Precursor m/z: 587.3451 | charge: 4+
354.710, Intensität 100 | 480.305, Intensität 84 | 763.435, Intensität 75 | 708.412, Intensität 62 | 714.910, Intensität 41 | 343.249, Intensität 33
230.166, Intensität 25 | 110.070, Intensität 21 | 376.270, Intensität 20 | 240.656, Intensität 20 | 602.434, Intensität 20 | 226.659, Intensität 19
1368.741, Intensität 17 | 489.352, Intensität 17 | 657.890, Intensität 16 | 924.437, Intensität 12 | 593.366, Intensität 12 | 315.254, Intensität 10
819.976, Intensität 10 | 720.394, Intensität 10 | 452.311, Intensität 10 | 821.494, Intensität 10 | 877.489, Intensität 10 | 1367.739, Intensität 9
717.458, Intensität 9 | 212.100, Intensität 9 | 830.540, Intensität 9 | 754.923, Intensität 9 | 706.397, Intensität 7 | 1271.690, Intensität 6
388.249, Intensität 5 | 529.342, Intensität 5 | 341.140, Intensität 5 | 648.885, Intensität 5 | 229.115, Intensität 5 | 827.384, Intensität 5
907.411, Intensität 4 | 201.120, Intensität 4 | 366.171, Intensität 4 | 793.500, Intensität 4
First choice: (+229.16)-IHIDLPNEQARLDILK(+229.16) (near certain, 99%)
PTMs: a TMT 6/10/11-plex tag on the N-terminus and a TMT 6/10/11-plex tag on K16; Chemical formula: C100[13C]8H182N26[15N]2O29; Calculated monoisotopic mass: 2345.3837 Da; Precursor mass error: -13.8 ppm; Explained intensity: 88%; Cleavages seen: 14 of 15; Organism: Mus musculus; Measured neutral mass: 2345.351 Da; Order not fixed by the main ion series: A10-R11
Fragment matches: 376.270 y(1), 489.352 y(2), 602.434 y(3), 717.458 y(4), 830.540 y(5), 529.342 y(7)++, 593.366 y(8)++, 657.890 y(9)++, 714.910 y(10)++, 763.435 y(11)++, 819.976 y(12)++, 877.489 y(13)++, 343.249 b(1), 480.305 b(2), 240.656 b(2)++, 708.412 b(4), 354.710 b(4)++, 821.494 b(5), 648.885 y(9)-H2O++, 706.397 y(10)-NH3++, 754.923 y(11)-NH3++, 315.254 a(1), 452.311 a(2), 793.500 a(5), 201.120 int ID-CO, 212.100 int PN, 229.115 int ID, 341.140 int PNE, 366.171 int HID, 110.070 H immonium, 230.166 whole tag

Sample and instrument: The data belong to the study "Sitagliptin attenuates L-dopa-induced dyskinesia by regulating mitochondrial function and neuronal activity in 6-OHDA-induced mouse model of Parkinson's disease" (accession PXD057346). Organism of origin: Mus musculus. Sample details: run type: fraction series; material: striatum; mixed conditions: vehicle + L-dopa and sitagliptin + L-dopa; fraction: fraction 11. The peptides come from proteins digested with trypsin. MS2 spectra: HCD, acquired on Orbitrap Exploris 240.